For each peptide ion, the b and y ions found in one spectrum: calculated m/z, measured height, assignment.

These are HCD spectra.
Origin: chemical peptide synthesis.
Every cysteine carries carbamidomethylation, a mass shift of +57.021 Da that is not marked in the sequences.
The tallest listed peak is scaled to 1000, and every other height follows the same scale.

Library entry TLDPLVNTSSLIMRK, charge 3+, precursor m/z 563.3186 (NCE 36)
• [147.113,53] y_1
• [215.139,421] b_2
• [274.173,9] y_4++
• [303.214,53] y_2
• [330.166,212] b_3
• [330.715,10] y_5++
• [374.231,12] y_6++
• [417.747,16] y_7++
• [434.254,156] y_3
• [468.271,12] y_8++
• [525.292,113] y_9++
• [540.303,17] b_5
• [547.338,203] y_4
• [574.826,127] y_10++
• [631.368,58] y_11++
• [639.371,34] b_6
• [660.423,110] y_5
• [679.895,319] y_12++
• [737.408,52] y_13++
• [747.455,248] y_6
• [753.414,11] b_7
• [834.487,377] y_7
• [935.534,328] y_8
• [1049.577,1000] y_9
• [1148.646,459] y_10
• [1261.730,107] y_11

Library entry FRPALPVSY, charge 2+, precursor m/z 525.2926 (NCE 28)
• [182.081,445] y_1
• [269.113,915] y_2
• [293.179,21] b_5++
• [304.177,63] b_2
• [341.705,388] b_6++
• [368.182,9] y_3
• [391.240,56] b_7++
• [434.756,123] b_8++
• [465.234,235] y_4
• [472.267,34] b_4
• [578.318,13] y_5
• [585.351,830] b_5
• [682.404,12] b_6
• [746.408,33] y_7
• [781.472,1000] b_7
• [868.504,290] b_8

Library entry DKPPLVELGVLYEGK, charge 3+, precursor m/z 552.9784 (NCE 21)
• [147.113,10] y_1
• [204.134,61] y_2
• [244.129,86] b_2
• [305.166,62] y_5++
• [325.697,64] b_6++
• [333.177,65] y_3
• [354.700,69] y_6++
• [383.211,30] y_7++
• [390.219,293] b_7++
• [439.753,211] y_8++
• [446.761,195] b_8++
• [475.271,175] b_9++
• [496.240,394] y_4
• [504.274,50] y_9++
• [524.805,122] b_10++
• [551.319,221] b_5
• [553.808,47] y_10++
• [581.348,62] b_11++
• [609.324,492] y_5
• [650.387,211] b_6
• [662.879,22] b_12++
• [707.403,152] y_13++
• [708.393,254] y_6
• [727.401,22] b_13++
• [765.414,1000] y_7
• [779.430,706] b_7
• [878.498,215] y_8
• [892.514,70] b_8
• [949.535,166] b_9
• [1007.541,114] y_9
• [1048.604,113] b_10
• [1161.688,17] b_11

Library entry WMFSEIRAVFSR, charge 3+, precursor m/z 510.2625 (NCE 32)
• [175.119,64] y_1
• [262.151,9] y_2
• [318.127,11] b_2
• [368.217,11] y_6++
• [409.219,13] y_3
• [424.759,204] y_7++
• [489.280,37] y_8++
• [508.288,13] y_4
• [532.796,208] y_9++
• [579.325,39] y_5
• [606.330,1000] y_10++
• [671.850,779] y_11++

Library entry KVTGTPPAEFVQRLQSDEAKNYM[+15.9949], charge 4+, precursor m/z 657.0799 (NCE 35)
• [166.053,1000] y_1
• [228.171,55] b_2
• [292.674,177] b_6++
• [329.117,304] y_2
• [329.218,59] b_3
• [341.200,114] b_7++
• [376.719,26] b_8++
• [386.240,38] b_4
• [441.240,42] b_9++
• [443.159,119] y_3
• [487.287,923] b_5
• [571.254,146] y_4
• [584.340,329] b_6
• [642.292,162] y_5
• [681.326,20] y_17+++
• [685.822,93] y_11++
• [706.388,30] b_13++
• [713.677,100] y_18+++
• [749.851,342] y_12++
• [752.430,310] b_8
• [771.334,88] y_6
• [799.386,352] y_13++
• [872.920,236] y_14++
• [881.473,348] b_9
• [937.441,107] y_15++
• [972.960,60] y_16++
• [1021.486,67] y_17++
• [1028.541,120] b_10

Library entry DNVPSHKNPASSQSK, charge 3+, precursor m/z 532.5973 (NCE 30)
• [147.113,49] y_1
• [230.077,688] b_2
• [234.145,24] y_2
• [329.146,87] b_3
• [352.682,107] y_7++
• [446.717,31] b_8++
• [449.235,35] y_4
• [473.751,31] y_9++
• [536.267,132] y_5
• [542.281,85] y_10++
• [585.797,64] y_11++
• [607.305,39] y_6
• [634.323,1000] y_12++
• [683.857,151] y_13++
• [704.357,181] y_7
• [778.384,19] b_7
• [818.400,71] y_8
• [946.495,28] y_9

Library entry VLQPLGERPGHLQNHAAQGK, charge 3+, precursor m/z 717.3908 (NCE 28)
• [213.160,104] b_2
• [341.218,90] b_3
• [403.230,29] y_4
• [474.267,21] y_5
• [629.326,18] y_12++
• [707.377,21] y_13++
• [771.898,18] y_14++
• [800.409,77] y_15++
• [856.951,34] y_16++
• [905.477,1000] y_17++
• [969.506,75] y_18++
• [1026.048,27] y_19++

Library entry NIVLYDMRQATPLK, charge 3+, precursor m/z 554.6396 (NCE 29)
• [147.113,137] y_1
• [228.134,205] b_2
• [260.197,63] y_2
• [327.203,81] b_3
• [357.250,193] y_3
• [440.287,6] b_4
• [458.297,22] y_4
• [472.771,187] y_8++
• [530.284,34] y_9++
• [611.816,209] y_10++
• [668.358,406] y_11++
• [717.892,1000] y_12++
• [774.434,17] y_13++
• [944.535,22] y_8
• [1059.562,23] y_9
• [1222.625,32] y_10

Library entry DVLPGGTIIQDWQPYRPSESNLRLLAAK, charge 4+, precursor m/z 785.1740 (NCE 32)
• [147.113,196] y_1
• [215.103,1000] b_2
• [218.150,45] y_2
• [328.187,187] b_3
• [493.311,41] y_9++
• [572.325,45] y_15+++
• [649.875,47] y_12++
• [677.037,136] y_17+++
• [715.380,106] y_18+++
• [727.926,39] y_13++
• [753.414,47] b_8
• [758.066,164] y_19+++
• [795.761,215] y_20+++
• [833.455,110] y_21+++
• [857.984,512] y_15++
• [886.145,54] y_23+++
• [920.473,63] b_16++
• [922.013,133] y_16++
• [937.503,561] y_25+++
• [1015.053,362] y_17++
• [1072.566,363] y_18++
• [1136.595,481] y_19++
• [1193.137,304] y_20++
• [1249.679,126] y_21++
• [1357.225,84] y_24++

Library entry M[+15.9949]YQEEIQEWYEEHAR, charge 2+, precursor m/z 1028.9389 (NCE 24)
• [175.119,139] y_1
• [246.156,279] y_2
• [311.106,184] b_2
• [383.215,355] y_3
• [439.165,485] b_3
• [512.258,257] y_4
• [568.207,220] b_4
• [641.300,300] y_5
• [697.250,494] b_5
• [804.363,729] y_6
• [810.334,299] b_6
• [873.890,316] y_13++
• [938.392,230] b_7
• [955.421,116] y_14++
• [990.443,765] y_7
• [1067.435,305] b_8
• [1119.485,647] y_8
• [1247.544,1000] y_9
• [1253.514,145] b_9
• [1360.628,528] y_10
• [1416.578,99] b_10
• [1489.671,264] y_11
• [1545.620,110] b_11
• [1618.713,303] y_12
• [1746.772,115] y_13

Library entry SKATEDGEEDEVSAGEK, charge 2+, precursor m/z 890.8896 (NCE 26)
• [147.113,166] y_1
• [216.134,833] b_2
• [276.155,29] y_2
• [287.171,334] b_3
• [333.177,340] y_3
• [388.219,189] b_4
• [404.214,194] y_4
• [491.246,652] y_5
• [517.262,422] b_5
• [590.314,218] y_6
• [632.289,873] b_6
• [689.310,31] b_7
• [697.284,24] y_13++
• [719.357,327] y_7
• [747.808,32] y_14++
• [753.316,30] b_15++
• [783.326,216] y_15++
• [817.837,38] b_16++
• [818.353,300] b_8
• [834.384,287] y_8
• [847.374,116] y_16++
• [947.395,118] b_9
• [963.427,352] y_9
• [1062.422,276] b_10
• [1092.469,100] y_10
• [1149.491,1000] y_11
• [1191.465,118] b_11
• [1264.518,684] y_12
• [1290.533,298] b_12
• [1377.565,99] b_13
• [1393.560,266] y_13
• [1448.602,104] b_14
• [1494.608,447] y_14
• [1565.645,424] y_15
• [1634.666,84] b_16

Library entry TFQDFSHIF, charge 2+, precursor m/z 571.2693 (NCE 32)
• [166.086,1000] y_1
• [249.123,580] b_2
• [279.170,111] y_2
• [416.229,229] y_3
• [503.261,290] y_4
• [650.330,167] y_5
• [765.357,422] y_6
• [893.415,375] y_7

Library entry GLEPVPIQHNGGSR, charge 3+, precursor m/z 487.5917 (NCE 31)
• [171.113,210] b_2
• [175.119,16] y_1
• [262.151,3] y_2
• [300.155,31] b_3
• [314.152,17] y_6++
• [319.172,4] y_3
• [376.194,34] y_4
• [378.181,41] y_7++
• [434.723,56] y_8++
• [483.249,1000] y_9++
• [490.237,66] y_5
• [496.277,3] b_5
• [532.783,57] y_10++
• [581.310,88] y_11++
• [627.296,128] y_6
• [645.831,4] y_12++
• [755.354,135] y_7
• [868.438,34] y_8
• [965.491,213] y_9